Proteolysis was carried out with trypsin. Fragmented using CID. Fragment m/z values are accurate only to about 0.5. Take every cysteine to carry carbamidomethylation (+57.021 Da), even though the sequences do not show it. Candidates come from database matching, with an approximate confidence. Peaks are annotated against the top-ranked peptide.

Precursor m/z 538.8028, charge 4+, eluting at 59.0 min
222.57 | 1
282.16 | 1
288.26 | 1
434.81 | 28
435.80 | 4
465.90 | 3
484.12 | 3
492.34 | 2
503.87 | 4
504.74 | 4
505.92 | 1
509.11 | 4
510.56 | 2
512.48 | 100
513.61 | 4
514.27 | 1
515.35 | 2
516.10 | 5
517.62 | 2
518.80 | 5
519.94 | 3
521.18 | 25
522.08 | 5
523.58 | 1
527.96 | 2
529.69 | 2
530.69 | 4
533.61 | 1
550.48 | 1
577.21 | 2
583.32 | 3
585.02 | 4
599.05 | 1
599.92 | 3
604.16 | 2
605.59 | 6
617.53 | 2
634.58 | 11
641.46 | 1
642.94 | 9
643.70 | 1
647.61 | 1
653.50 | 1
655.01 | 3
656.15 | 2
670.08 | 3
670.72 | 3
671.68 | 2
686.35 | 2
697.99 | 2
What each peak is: no ion series assigned
Top hit: unidentified
Observed mass: 2151.182 Da